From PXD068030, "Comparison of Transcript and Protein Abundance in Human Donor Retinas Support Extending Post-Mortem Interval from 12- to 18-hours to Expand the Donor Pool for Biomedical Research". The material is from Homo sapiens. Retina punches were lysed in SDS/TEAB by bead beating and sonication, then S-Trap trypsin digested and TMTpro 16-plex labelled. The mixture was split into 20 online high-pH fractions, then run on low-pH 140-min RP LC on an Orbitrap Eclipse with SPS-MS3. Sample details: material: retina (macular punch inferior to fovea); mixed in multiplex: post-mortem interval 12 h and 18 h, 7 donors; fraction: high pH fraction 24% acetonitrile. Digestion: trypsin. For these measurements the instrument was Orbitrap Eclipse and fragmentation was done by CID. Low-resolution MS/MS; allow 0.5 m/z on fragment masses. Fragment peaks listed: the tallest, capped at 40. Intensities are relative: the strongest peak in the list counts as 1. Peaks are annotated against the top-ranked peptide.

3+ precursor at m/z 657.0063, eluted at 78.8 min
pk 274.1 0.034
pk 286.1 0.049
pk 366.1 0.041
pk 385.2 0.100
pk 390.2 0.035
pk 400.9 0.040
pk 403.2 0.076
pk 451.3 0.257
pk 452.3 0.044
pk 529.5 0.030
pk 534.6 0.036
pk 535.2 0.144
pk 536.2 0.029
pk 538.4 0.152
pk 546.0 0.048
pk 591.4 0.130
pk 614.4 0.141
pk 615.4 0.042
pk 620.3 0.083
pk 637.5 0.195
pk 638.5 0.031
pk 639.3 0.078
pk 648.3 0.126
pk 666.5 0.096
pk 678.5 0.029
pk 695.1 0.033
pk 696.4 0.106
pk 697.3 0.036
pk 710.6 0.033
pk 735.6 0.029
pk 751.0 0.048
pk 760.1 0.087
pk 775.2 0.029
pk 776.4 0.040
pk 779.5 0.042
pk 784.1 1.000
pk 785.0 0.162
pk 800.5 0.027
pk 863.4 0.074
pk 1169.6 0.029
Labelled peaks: 286.1 b3-H2O+, 385.2 b4-H2O+, 390.2 b8-H2O++, 400.9 y3++, 403.2 b4+, 451.3 y1+, 452.3 y1+ isotope, 529.5 y5++, 614.4 y2+, 615.4 y2+ isotope, 637.5 y7++, 696.4 b7+, 697.3 b7+ isotope, 735.6 y9++, 751.0 b13-H2O++, 760.1 b13++, 784.1 y10++, 800.5 y3+, 1169.6 b11+
Leading candidate: SESVPPVTDWAWYK(+304.21) (firm, 99%)
Modified residues: a TMTpro tag on K14
Elemental formula: C87[13C]7H134N18[15N]2O26
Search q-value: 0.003
Measured neutral mass: 1967.997 Da